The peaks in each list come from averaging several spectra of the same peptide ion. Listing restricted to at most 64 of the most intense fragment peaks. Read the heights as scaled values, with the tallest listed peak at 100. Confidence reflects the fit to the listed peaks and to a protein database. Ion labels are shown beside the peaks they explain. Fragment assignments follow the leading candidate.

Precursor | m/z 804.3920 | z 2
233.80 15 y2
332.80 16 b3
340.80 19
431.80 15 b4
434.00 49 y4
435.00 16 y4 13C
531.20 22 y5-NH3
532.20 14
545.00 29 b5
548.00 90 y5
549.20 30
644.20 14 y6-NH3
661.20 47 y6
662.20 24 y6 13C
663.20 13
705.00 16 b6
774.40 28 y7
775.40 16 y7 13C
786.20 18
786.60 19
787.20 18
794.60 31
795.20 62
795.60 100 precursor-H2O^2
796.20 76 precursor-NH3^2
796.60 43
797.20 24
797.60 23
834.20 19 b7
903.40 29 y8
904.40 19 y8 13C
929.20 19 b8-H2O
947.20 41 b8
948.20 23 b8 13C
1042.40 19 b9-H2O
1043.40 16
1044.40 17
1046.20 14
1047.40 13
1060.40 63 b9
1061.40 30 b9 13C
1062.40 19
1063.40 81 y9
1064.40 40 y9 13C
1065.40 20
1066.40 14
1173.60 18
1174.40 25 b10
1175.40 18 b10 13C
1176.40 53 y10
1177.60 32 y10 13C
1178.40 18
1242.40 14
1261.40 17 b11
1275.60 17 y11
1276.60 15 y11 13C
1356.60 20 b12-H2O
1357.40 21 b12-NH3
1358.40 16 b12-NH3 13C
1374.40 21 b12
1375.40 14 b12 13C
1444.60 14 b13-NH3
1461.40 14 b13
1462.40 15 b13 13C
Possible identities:
#1 DGC[+57.0215]VLC[+57.0215]ELINSLSK 0.99
Modifications: carbamidomethylation on C3 and carbamidomethylation on C6
Theoretical neutral mass: 1606.7695 Da
Residues the ladder does not order: D1-C3

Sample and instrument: Organism: Danio rerio. Fragmentation method: CID. Fragment tolerance: 0.5 m/z.